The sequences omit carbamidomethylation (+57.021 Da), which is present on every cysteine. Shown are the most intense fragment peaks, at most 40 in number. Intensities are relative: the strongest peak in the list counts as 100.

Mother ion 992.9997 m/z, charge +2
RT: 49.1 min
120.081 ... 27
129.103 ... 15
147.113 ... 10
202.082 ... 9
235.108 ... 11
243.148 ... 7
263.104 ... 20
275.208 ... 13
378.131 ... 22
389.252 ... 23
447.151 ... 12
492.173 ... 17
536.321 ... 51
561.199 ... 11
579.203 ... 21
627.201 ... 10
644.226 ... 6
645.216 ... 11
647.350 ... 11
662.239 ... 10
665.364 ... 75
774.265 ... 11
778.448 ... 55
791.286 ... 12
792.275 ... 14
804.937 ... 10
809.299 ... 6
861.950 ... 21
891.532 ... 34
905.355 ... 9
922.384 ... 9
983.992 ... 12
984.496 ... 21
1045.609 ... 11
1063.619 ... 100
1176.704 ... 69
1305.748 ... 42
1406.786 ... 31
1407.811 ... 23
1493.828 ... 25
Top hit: FDDNSTELATLIEFNKK
Probability: 99%
Modified residues: none
Formula: C88H137N21O31
Calculated monoisotopic mass: 1983.9789 Da
Mass error: +3.0 ppm
Share of listed intensity explained: 91%
Protein match: Phospholipase B1, membrane-associated (PLB1, Q6P1J6)
Taxon: Homo sapiens
Residues whose order the peaks leave open: F1-D2, A9-T10
Fragment assignments:
mz,ion
147.113,y1
275.208,y2
389.252,y3
536.321,y4
665.364,y5
778.448,y6
891.532,y7
1063.619,y9
1176.704,y10
1305.748,y11
1406.786,y12
1493.828,y13
861.950,y15^2+
263.104,b2
378.131,b3
492.173,b4
579.203,b5
809.299,b7
922.384,b8
129.103,y1-H2O
647.350,y5-H2O
1045.609,y9-H2O
561.199,b5-H2O
662.239,b6-H2O
791.286,b7-H2O
792.275,b7-NH3
905.355,b8-NH3
235.108,a2
983.992,precursor-H2O^2+
984.496,precursor-NH3^2+
202.082,int NS
243.148,int NK
120.081,imm F

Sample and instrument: Organism: Homo sapiens. Protease: trypsin. Dissociation method: HCD.